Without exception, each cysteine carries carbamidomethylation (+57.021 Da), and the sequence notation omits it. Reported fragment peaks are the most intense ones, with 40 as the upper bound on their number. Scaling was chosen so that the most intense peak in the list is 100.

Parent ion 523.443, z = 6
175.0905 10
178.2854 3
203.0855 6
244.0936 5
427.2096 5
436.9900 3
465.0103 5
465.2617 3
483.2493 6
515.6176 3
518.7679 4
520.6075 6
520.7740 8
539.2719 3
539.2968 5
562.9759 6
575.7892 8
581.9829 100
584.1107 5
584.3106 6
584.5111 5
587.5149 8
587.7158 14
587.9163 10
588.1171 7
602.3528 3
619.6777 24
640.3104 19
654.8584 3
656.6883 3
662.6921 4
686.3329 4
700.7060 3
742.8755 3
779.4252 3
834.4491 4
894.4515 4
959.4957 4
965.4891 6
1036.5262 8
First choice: AMVQHVIDAANELGAAHVHLVYGHGGDLLK
Confidence: 90%
Competing matches: none found
Mods: none; Elemental formula: C139H219N41O40S; Calculated monoisotopic mass: 3134.6084 Da; Bond coverage: 14 of 29; Source protein: Bifunctional protein GlmU (glmU, P0ACC8); Residues: 34-63; Precursor neutral mass: 3134.614 Da; Residues the ladder does not order: A1-M2, V3-I7, H17-V18, H19-V21, Y22-H24, G25-K30
Fragment assignments:
602.3528: y6
959.4957: y9
654.8584: y12^2
515.6176: y14^3
539.2968: y15^3
562.9759: y16^3
581.9829: y17^3
619.6777: y18^3
662.6921: y19^3
700.7060: y20^3
203.0855: b2
779.4252: b7
894.4515: b8
965.4891: b9
483.2493: b9^2
1036.5262: b10
518.7679: b10^2
575.7892: b11^2
640.3104: b12^2
175.0905: a2
520.6075: precursor-17^6
244.0936: internal NE
520.7740: precursor-17^6+i

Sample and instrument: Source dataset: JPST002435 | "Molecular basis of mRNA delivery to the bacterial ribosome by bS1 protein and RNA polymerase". Organism(s): Escherichia coli. Sample details: fraction: peptide SEC fraction 7. Proteolysis was carried out with trypsin. MS/MS on Orbitrap Fusion Lumos, fragmentation by HCD.